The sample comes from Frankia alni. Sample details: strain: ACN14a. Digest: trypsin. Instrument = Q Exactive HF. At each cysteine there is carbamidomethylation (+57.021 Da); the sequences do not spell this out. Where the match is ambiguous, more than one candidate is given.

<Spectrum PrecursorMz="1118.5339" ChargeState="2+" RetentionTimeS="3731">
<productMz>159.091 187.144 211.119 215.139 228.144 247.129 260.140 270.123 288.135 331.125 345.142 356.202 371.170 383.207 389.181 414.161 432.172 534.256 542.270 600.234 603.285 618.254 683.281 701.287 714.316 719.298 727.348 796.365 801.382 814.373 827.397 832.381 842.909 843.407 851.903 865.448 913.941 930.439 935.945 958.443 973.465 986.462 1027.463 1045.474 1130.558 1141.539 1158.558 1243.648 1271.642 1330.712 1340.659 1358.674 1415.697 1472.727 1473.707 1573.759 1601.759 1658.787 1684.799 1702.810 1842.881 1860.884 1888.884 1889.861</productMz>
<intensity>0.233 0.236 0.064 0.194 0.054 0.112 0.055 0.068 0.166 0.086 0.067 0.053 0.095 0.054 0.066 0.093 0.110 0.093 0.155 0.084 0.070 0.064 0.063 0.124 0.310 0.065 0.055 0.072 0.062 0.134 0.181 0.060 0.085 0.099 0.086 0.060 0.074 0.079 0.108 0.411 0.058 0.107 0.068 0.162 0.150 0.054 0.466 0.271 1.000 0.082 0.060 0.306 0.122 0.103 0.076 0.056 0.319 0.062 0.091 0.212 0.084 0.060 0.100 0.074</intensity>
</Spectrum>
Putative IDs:
  ARQGEGDLMSLISGGETWTID (confident, 99%)
PTMs: none
Monoisotopic mass: 2235.0478 Da
Mass error: +2.5 ppm
Protein's organism: Frankia alni
Neutral mass: 2235.053 Da
Residues the ladder does not order: A1-R2, G4-E5, G6-D7, I20-D21
Peak annotations:
159.091,imm W
187.144,TI-CO internal
211.119,b2-NH3
215.139,TI internal
228.144,b2
247.129,y2
260.140,TW-CO internal
270.123,TW-H2O internal
288.135,TW internal
331.125,SGGE internal
345.142,GGET internal
356.202,b3
371.170,TWT-H2O internal
389.181,TWT internal
534.256,y4
542.270,b5
714.316,b7
801.382,b16²⁺
827.397,b8
842.909,b17-H2O²⁺
843.407,b17-H2O²⁺ isotope
851.903,b17²⁺
935.945,b18-H2O²⁺
958.443,b9
986.462,b19-H2O²⁺
1027.463,b10-H2O
1045.474,b10
1130.558,a11
1141.539,b11-NH3
1158.558,b11
1243.648,a12
1271.642,b12
1340.659,b13-H2O
1358.674,b13
1415.697,b14
1472.727,b15
1573.759,a16
1601.759,b16
1684.799,b17-H2O
1702.810,b17
1860.884,a18
1888.884,b18